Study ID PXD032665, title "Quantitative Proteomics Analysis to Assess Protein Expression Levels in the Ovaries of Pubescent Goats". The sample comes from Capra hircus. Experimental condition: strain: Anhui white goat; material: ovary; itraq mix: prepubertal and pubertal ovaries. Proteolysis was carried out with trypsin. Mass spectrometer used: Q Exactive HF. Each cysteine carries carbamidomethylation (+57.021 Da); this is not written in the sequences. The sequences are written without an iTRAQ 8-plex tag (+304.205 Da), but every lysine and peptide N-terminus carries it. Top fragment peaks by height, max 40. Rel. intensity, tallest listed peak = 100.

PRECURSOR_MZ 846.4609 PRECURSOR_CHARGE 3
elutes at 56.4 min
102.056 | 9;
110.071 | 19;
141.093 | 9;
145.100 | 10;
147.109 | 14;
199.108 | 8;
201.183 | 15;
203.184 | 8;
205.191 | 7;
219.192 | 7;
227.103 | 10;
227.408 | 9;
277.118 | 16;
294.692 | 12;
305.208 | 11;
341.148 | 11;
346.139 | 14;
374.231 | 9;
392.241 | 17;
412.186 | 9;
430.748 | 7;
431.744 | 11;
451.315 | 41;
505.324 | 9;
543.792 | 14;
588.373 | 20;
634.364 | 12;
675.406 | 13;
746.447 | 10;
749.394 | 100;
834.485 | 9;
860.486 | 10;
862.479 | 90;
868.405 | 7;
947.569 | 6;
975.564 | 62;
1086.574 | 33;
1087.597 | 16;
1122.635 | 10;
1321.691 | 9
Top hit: SLEDLIFESLPENASHK
Est. probability: 99%
Formula: C99[13C]14H181N27[15N]2O36
Monoisotopic mass: 2536.3634 Da
Mass error: -1.0 ppm
Matched intensity: 77%
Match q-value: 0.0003
Precursor neutral mass: 2536.361 Da
Peaks accounted for: [(451.315, "y1"), (588.373, "y2"), (294.692, "y2^2"), (675.406, "y3"), (746.447, "y4"), (860.486, "y5"), (430.748, "y5^2"), (1086.574, "y7"), (543.792, "y7^2"), (392.241, "b1"), (505.324, "b2"), (634.364, "b3"), (749.394, "b4"), (862.479, "b5"), (975.564, "b6"), (1122.635, "b7"), (834.485, "a5"), (947.569, "a6"), (199.108, "internal PE-28"), (227.103, "internal PE"), (277.118, "internal FE"), (102.056, "imm E"), (110.071, "imm H"), (305.208, "cleaved tag")]